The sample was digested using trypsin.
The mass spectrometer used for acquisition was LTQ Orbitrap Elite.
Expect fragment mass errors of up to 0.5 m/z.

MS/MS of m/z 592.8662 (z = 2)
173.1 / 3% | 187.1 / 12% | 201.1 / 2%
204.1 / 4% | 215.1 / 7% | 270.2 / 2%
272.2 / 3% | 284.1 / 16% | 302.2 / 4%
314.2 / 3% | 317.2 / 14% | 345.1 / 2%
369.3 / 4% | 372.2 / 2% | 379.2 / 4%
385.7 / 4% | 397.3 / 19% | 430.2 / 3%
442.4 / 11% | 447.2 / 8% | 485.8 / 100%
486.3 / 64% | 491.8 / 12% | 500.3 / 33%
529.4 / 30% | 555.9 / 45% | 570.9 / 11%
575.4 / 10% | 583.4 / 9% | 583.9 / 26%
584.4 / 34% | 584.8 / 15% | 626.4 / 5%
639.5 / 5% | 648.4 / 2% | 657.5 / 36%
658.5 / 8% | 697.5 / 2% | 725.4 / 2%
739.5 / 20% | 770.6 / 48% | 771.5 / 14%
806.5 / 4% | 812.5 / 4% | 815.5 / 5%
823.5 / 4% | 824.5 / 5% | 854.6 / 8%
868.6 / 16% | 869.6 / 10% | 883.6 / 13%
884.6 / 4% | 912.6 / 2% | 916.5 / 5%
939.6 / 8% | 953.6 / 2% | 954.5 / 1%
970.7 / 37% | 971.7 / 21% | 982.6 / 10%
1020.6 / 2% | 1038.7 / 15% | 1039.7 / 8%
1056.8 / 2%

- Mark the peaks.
  317.2 -> y3 +AVK; 529.4 -> y5 +PD; 657.5 -> y6 +K; 770.6 -> y7 +I; 385.7 -> y7²⁺; 883.6 -> y8 +I; 442.4 -> y8²⁺; 970.7 -> y9 +S; 485.8 -> y9²⁺; 215.1 -> b2 +TL; 302.2 -> b3 +S; 868.6 -> b8; 939.6 -> b9 +A; 1038.7 -> b10 +V; 953.6 -> y9-NH3; 284.1 -> b3-H2O; 397.3 -> b4-H2O; 1020.6 -> b10-H2O; 187.1 -> a2; 583.9 -> prec-H2O²⁺; 658.5 -> y6 isotope; 771.5 -> y7 isotope; 869.6 -> b8 isotope; 884.6 -> y8 isotope; 971.7 -> y9 isotope; 1039.7 -> b10 isotope

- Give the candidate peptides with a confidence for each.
  TLSIIKPDAVK
How sure: confident, 99%
Other candidates: nothing close

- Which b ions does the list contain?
  b2, b3, b8, b9 and b10.

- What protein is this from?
  Nucleoside diphosphate kinase (ndk, A0A1E7YTN7), residues 6 to 16.